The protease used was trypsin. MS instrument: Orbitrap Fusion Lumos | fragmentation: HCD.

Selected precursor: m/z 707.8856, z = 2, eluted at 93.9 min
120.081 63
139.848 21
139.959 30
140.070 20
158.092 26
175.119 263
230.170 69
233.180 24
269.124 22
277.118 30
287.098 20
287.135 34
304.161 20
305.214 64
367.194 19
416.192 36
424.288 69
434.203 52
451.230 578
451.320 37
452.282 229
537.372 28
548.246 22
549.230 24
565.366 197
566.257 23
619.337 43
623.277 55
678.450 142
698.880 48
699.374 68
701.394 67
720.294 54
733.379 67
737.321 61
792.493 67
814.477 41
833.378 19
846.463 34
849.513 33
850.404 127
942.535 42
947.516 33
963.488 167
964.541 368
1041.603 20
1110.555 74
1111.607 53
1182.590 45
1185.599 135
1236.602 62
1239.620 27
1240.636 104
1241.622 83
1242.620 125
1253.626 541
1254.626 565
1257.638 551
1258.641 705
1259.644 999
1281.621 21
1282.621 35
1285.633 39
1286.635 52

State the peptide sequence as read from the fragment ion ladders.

Precursor record: m/z 707.8856 | charge 2+ | neutral mass 1413.757 Da.

y series (read from the C-terminus; start 19.018, water plus a proton):
y1 175.119: +156.101 = R
y2 304.161: +129.042 = E
y3 451.230: +147.069 = F
y4 566.257: +115.027 = D
y5 623.277: +57.020 = G
y6 737.321: +114.044 = N
y7 850.404: +113.083 = L/I
y8 963.488: +113.084 = L/I
What remains between the final y ion and the whole peptide (MH+)? 451.28 = F with the terminal +304.21

Take a proton (1.007) as the start and read the b series from the N-terminus:
b1 452.282: +451.275 = F with the terminal +304.21
b2 565.366: +113.084 = L/I
b3 678.450: +113.084 = L/I
b4 792.493: +114.043 = N
b5 849.513: +57.020 = G
b6 964.541: +115.028 = D
b7 1111.607: +147.066 = F
From: last b ion; to: whole peptide (MH+ - H2O); difference: 285.15 = a gap that fits E + R, or V + W (order open)

The peptide assignment is [TMTpro]-FILNGDFER, for which the calculated mass is 1413.758 Da. Telling L from I takes more than these masses.

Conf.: 99%
Annotated peaks: 120.081: Imm-F | 158.092: y1-NH3 | 175.119: y1 | 287.098: internal NGD | 287.135: y2-NH3 | 304.161: y2 | 305.214: whole tag | 424.288: a1 | 434.203: y3-NH3 | 451.230: y3 | 452.282: b1 | 537.372: a2 | 548.246: y4-H2O | 549.230: y4-NH3 | 565.366: b2 | 566.257: y4 | 623.277: y5 | 678.450: b3 | 698.880: precursor-H2O++ | 699.374: precursor-NH3++ | 720.294: y6-NH3 | 737.321: y6 | 792.493: b4 | 833.378: y7-NH3 | 849.513: b5 | 850.404: y7 | 947.516: b6-NH3 | 963.488: y8 | 964.541: b6 | 1111.607: b7